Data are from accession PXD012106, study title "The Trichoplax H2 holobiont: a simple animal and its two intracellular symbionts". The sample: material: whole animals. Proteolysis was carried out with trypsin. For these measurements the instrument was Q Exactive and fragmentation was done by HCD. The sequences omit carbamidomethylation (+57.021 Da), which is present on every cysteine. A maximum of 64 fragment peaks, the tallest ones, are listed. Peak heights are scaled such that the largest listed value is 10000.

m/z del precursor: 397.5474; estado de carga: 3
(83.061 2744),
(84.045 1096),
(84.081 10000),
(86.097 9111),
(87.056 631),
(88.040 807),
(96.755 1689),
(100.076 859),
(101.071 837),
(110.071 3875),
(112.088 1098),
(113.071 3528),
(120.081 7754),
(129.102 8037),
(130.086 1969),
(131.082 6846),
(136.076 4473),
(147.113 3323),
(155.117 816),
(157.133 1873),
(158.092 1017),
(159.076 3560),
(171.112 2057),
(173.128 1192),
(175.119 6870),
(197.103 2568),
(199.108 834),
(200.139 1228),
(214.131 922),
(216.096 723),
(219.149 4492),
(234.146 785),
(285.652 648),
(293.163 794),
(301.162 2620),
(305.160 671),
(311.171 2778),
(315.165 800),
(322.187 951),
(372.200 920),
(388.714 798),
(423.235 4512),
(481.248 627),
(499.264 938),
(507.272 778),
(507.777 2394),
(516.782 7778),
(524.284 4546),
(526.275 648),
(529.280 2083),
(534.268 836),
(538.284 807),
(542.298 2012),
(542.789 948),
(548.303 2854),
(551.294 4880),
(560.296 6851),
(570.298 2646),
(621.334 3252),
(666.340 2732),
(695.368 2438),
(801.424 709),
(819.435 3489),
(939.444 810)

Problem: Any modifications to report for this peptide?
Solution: No, there is none to report.

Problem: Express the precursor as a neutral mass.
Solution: The m/z less the proton mass (1.00728), all multiplied by 3, is 1189.620 Da.

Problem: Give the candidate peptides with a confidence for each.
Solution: ASGRPTPTTFR
How sure: confident, 99%
Other contenders: none in contention

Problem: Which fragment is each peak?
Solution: immonium R-NH3 (112.09), immonium F (120.08), a(2) (131.08), y(1)-NH3 (158.09), b(2) (159.08), PT-CO internal (171.11), y(1) (175.12), PT internal (199.11), GR internal (214.13), b(3) (216.10), b(6) 2+ (285.65), SGR internal (301.16), y(2)-NH3 (305.16), y(5) 2+ (311.17), y(2) (322.19), b(4) (372.20), y(3) (423.24), y(9)-H2O 2+ (507.78), y(9) 2+ (516.78), y(4) (524.28), y(10)-H2O 2+ (551.29), y(10) 2+ (560.30), b(6) (570.30), y(5) (621.33), y(7)-H2O (801.42), y(7) (819.44)

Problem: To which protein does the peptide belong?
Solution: Ig-like domain-containing protein (TRIADDRAFT_55979, B3RTM6, Trichoplax adhaerens), residues 132 to 142.